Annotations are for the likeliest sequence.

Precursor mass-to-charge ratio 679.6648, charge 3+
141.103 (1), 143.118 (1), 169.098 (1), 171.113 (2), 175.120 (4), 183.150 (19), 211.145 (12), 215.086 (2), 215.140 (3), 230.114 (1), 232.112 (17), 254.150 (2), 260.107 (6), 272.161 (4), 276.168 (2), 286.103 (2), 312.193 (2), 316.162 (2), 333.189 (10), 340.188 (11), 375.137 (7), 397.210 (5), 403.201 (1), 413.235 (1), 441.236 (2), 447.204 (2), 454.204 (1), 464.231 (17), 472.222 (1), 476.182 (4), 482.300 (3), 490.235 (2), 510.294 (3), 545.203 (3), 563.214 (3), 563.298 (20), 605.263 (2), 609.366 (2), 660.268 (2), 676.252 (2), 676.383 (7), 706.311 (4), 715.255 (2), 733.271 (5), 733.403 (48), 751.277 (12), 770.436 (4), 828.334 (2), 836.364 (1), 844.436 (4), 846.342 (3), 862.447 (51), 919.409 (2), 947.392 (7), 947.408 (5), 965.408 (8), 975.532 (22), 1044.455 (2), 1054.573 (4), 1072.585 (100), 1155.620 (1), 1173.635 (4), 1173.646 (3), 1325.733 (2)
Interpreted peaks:
143.118	int. GL-CO
171.113	int. GL
175.120	y1
183.150	int. PL-CO
211.145	int. PL
215.140	int. LT
232.112	a2
254.150	int. GLT-H2O
260.107	b2
272.161	int. GLT
276.168	y2
312.193	int. LTP
316.162	y3-NH3
333.189	y3
340.188	int. PLE
375.137	b3
397.210	int. PLEG
403.201	int. MGLT
441.236	int. TPLE
447.204	y4-NH3
464.231	y4
476.182	b4
510.294	int. PLEGL
545.203	b5-H2O
563.214	b5
563.298	y5
609.366	int. PLEGLV
676.383	y6
733.271	b7-H2O
733.403	y7
751.277	b7
844.436	y8-H2O
862.447	y8
947.392	b9-H2O
965.408	b9
975.532	y9
1044.455	b10-H2O
1054.573	y10-H2O
1072.585	y10
1155.620	y11-H2O
1173.635	y11
1325.733	y13-H2O
Putative peptide: C(cam)VDTSMGLTPLEGLVMGTR (99%)
Modifications: carbamidomethylation on C1
Formula: C84H145N23O29S3
Theoretical neutral mass: 2035.9741 Da
Precursor error: -0.7 ppm
Explained intensity: 90%
Backbone bonds with an ion: 16 of 18
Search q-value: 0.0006
Species: Enterobacter cloacae
Measured neutral mass: 2035.973 Da
Order not shown by the fragments: C1-V2, M6-G7

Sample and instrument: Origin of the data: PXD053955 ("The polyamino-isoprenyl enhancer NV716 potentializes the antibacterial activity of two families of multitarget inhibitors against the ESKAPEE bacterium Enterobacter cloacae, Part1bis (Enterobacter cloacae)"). Sample: Enterobacter cloacae. Sample conditions: strain: ATCC 23355; material: cell lysate; extract: streptavidin enrichment of click-labelled proteins. The proteins underwent trypsin digestion. Instrument: Q Exactive Plus. Charge deconvolution was applied to those fragments whose charge was readable.